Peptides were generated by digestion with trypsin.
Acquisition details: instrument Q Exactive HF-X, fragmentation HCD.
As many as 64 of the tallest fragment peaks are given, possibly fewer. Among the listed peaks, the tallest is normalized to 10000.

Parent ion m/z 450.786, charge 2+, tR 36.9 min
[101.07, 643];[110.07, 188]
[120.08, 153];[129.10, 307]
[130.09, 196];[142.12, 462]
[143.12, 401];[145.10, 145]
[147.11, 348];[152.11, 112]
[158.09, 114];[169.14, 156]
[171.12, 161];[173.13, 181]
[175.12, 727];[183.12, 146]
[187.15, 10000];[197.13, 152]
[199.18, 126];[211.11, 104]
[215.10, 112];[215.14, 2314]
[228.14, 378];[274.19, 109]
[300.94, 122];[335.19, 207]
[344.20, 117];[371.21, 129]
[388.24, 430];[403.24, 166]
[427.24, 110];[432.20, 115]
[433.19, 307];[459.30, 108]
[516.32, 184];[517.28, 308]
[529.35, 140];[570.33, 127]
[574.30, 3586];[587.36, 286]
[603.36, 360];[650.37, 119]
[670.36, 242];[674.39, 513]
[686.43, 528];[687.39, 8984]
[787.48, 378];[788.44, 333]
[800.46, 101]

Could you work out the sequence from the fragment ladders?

The precursor, m/z 450.786 with charge state 2+, has neutral mass 899.557 Da.

The y series is read from the C-terminus and starts from water plus a proton (19.018):
y1 147.11: +128.09 = K
y 459.30: +312.19 = possibly R + R
y 587.36: +128.06 = Q
y 686.43: +99.07 = V
y 787.48: +101.05 = T
Gap between the last y ion and the whole peptide (MH+): 113.08 = L/I

We read the b series from the N-terminus, starting from a proton (1.007):
b2 215.14: +214.13 = a gap (could be L/I + T, in either order)
b 570.33: +355.19 = a gap, left open
Going from the last b ion to the whole peptide (MH+ minus water): 312.22 = a gap, left open

Joining the ladders at b 570.33 and y 459.30: 128.06 = Q
Joining the ladders at b 570.33 and y 147.11: 184.13 = a gap (could be A + L/I, in either order)

Partial sequence: LTVQQ<gap 184.13>K. L stands for leucine or isoleucine, which have the same mass.

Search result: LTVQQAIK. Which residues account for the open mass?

AI accounts for the 184.13 gap (calc. 184.121).
Total: 899.544 Da calculated, 899.557 Da from the precursor.

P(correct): 99%
Labelled peaks: 101.07 Imm-Q, 129.10 y1-H2O, 130.09 y1-NH3, 147.11 y1, 187.15 a2, 197.13 b2-H2O, 215.14 b2, 427.24 int VQQA, 459.30 y4, 570.33 b5, 587.36 y5, 686.43 y6, 787.48 y7
Looks chimeric with: LNASLVER [z=2] - 175.12 y1, 228.14 b2, 403.24 y3, 516.32 y4, 603.36 y5, 674.39 y6, 788.44 y7